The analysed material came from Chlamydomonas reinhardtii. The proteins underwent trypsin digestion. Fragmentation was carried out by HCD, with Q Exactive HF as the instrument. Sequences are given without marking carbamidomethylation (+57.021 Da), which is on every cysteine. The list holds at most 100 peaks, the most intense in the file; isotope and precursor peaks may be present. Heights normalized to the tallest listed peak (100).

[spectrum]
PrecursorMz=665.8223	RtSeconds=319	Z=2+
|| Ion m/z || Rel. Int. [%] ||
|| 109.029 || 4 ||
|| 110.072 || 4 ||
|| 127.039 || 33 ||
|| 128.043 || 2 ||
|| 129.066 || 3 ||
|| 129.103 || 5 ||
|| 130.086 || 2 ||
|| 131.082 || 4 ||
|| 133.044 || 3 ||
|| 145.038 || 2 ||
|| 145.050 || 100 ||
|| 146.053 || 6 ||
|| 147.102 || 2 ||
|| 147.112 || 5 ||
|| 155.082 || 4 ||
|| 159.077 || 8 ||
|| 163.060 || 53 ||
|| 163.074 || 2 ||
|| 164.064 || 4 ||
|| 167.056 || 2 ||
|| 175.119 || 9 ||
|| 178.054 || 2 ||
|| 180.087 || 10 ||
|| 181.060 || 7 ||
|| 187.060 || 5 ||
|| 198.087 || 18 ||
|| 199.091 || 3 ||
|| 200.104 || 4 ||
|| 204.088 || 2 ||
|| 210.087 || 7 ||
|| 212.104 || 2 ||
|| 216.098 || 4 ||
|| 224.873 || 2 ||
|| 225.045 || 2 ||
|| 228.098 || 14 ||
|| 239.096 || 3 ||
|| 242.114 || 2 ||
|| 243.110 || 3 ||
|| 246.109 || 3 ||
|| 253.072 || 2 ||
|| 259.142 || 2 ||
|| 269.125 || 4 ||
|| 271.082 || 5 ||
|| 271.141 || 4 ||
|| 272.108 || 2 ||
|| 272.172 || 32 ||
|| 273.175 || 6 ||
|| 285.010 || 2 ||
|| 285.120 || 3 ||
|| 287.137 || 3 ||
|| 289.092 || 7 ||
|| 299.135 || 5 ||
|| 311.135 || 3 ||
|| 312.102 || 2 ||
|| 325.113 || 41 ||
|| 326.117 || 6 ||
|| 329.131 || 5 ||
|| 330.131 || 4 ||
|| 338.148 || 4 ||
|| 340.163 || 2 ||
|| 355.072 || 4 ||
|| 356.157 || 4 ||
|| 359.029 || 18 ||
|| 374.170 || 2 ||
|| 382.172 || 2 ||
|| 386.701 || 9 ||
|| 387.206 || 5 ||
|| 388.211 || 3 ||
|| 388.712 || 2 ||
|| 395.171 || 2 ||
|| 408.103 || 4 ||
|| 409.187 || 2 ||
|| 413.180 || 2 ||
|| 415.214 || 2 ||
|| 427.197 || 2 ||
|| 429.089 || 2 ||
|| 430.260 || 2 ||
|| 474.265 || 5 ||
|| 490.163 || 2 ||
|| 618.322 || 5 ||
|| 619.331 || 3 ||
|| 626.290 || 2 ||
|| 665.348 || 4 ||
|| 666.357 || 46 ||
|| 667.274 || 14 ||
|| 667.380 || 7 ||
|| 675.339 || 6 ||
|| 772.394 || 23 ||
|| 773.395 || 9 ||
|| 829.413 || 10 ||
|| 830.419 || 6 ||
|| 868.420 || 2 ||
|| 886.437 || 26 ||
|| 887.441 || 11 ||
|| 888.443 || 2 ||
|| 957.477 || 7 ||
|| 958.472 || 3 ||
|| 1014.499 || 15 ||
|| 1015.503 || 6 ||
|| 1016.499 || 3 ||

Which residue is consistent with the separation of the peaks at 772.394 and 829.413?
Between the peaks lies a gap of 57.019, matching glycine (G), for which the residue mass is 57.021.

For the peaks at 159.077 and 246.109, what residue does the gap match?
Gap: 87.032 | Match: serine (S) | Residue mass: 87.032

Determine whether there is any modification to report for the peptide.
Nope.

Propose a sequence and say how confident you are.
* ASSAGAGGPGGSGGGGVK | 0.99

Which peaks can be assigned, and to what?
ion	m/z
y(1)-H2O	129.103
y(1)-NH3	130.086
a(2)	131.082
y(1)	147.112
b(2)	159.077
internal SAG-H2O	198.087
internal SAG-H2O 13C	199.091
internal AGA	200.104
internal GGP	212.104
internal SAG	216.098
b(3)-H2O	228.098
internal GAGG	243.110
b(3)	246.109
internal GGPG	269.125
internal GGGV	271.141
internal SAGA	287.137
b(4)-H2O	299.135
b(5)-H2O	356.157
b(5)	374.170
y(10)++	386.701
y(10)++ 13C	387.206
internal PGGSGG	413.180
y(11)++	415.214
b(6)-H2O	427.197
y(6)	474.265
y(8)	618.322
y(9)	675.339
y(10)	772.394
y(10) 13C	773.395
y(11)	829.413
y(11) 13C	830.419
y(12)-H2O	868.420
y(12)	886.437
y(12) 13C	887.441
y(12) 13C2	888.443
y(13)	957.477
y(14)	1014.499
y(14) 13C	1015.503
y(14) 13C2	1016.499